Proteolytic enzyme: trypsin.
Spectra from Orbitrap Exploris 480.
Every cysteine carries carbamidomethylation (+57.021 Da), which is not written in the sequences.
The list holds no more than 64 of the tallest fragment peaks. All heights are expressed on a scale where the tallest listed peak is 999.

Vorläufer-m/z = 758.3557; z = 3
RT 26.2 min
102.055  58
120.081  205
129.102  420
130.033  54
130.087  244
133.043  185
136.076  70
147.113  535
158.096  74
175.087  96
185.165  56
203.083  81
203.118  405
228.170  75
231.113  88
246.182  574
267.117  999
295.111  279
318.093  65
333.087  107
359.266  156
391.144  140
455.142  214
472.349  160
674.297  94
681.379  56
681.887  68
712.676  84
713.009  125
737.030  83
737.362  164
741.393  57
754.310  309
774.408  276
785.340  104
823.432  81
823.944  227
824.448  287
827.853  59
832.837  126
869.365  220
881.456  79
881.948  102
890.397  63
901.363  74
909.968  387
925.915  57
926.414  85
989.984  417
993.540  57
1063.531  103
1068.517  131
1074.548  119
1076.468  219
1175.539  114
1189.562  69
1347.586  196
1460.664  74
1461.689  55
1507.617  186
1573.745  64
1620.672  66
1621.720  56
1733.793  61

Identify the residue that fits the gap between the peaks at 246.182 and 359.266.
The gap equals 113.084 and corresponds to leucine or isoleucine (L/I), which has a residue mass of 113.084.

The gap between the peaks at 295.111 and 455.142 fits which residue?
The match is cysteine (C) with carbamidomethylation: gap 160.031, residue mass 160.031.

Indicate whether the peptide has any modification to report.
Reportable modification: yes; oxidation on M1.

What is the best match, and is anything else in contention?
M[Oxidation]FCGDVGENRFEEVDIIVK
How sure: 0.99
Other possibilities: none

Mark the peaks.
{"267.117": "a2", "246.182": "y2", "147.113": "y1", "129.102": "y1-H2O", "989.984": "y17²⁺", "909.968": "y16²⁺", "824.448": "y14²⁺ iso1", "295.111": "b2", "774.408": "y13²⁺", "130.087": "y1-NH3", "823.944": "y14²⁺", "455.142": "b3", "120.081": "Imm-F", "133.043": "Imm-C(cam)", "737.362": "p-CH4SO³⁺ iso1", "472.349": "y4", "359.266": "y3", "391.144": "b3-CH4SO", "333.087": "int(CGD)", "231.113": "b2-CH4SO", "737.030": "p-CH4SO³⁺", "881.456": "y15²⁺", "228.170": "y2-H2O", "901.363": "b15²⁺", "102.055": "Imm-E", "681.379": "y11²⁺"}

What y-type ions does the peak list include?
y1, y2, y3, y4, y11, y13, y14, y15, y16 and y17.

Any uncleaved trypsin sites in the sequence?
After R10; 1 in total.